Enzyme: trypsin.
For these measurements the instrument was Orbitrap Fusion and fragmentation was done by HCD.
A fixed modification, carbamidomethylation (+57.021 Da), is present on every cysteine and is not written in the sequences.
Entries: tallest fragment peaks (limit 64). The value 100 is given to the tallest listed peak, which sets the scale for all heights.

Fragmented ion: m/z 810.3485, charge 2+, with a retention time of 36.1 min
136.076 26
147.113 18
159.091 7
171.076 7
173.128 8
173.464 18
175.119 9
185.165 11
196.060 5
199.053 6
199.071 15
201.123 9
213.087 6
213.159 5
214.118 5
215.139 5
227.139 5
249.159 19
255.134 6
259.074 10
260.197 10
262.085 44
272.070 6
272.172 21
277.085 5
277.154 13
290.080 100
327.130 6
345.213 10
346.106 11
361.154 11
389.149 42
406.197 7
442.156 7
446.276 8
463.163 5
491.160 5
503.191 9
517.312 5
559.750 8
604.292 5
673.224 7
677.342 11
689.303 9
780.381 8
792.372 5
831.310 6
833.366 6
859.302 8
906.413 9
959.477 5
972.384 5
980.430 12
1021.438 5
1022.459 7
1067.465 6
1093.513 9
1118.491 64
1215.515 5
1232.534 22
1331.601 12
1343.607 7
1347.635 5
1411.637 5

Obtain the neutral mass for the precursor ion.
1618.682 Da; that is (m/z − 1.00728) times 2.

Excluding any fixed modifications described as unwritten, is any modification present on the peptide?
Yes, the peptide is modified: oxidation on M2.

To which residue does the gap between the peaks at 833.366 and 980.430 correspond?
Observed 147.064, residue mass 147.068, matched to phenylalanine (F).

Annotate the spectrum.
147.113 is y1; 345.213 is y3; 604.292 is y6; 833.366 is y8; 980.430 is y9; 1093.513 is y10; 1343.607 is y12; 277.085 is b2; 213.087 is b2-CH4SO; 259.074 is b2-H2O; 346.106 is b3-H2O; 136.076 is immonium Y

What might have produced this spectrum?
EM(ox)SYLFNDGSDPTK, probability 0.99